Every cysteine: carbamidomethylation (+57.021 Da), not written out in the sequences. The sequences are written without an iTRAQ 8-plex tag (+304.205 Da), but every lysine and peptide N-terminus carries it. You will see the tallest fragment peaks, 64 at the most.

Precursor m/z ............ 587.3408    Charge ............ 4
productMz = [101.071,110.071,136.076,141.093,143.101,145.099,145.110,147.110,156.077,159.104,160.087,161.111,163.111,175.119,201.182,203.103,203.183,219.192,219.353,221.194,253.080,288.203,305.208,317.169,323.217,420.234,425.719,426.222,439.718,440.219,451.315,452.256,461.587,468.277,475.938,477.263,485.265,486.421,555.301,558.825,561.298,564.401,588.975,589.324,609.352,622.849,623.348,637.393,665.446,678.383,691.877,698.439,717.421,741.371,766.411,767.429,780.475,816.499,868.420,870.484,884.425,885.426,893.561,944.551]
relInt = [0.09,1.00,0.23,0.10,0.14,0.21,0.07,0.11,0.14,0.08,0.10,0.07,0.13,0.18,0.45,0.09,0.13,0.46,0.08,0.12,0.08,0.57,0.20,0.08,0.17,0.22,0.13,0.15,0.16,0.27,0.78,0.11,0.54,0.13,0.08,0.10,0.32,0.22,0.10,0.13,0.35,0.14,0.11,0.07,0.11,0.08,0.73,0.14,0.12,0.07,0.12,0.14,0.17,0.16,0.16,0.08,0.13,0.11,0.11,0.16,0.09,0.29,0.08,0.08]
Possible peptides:
1) DKTYEHALDTIK 99%
Share of listed intensity explained: 41% | From protein: PCI domain-containing protein (C7M84_003718, A0A3R7MIP7) | Protein positions: 359-370 | Order not fixed by the main ion series: K2-Y4
Annotation: 110.071 is imm H, 136.076 is imm Y, 305.208 is cleaved tag, 420.234 is b1, 451.315 is y1, 461.587 is b6+++, 485.265 is b7+++, 558.825 is b4++, 561.298 is b9+++, 564.401 is y2, 623.348 is b5++, 665.446 is y3, 691.877 is b6++, 780.475 is y4, 893.561 is y5

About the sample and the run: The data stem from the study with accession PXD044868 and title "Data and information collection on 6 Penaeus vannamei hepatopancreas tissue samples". The origin of the sample is Penaeus vannamei. Experimental condition: material: hepatopancreas; treatment: white spot syndrome virus infection; time: 12 h post infection. The digest was prepared with trypsin. For these measurements the instrument was Q Exactive HF.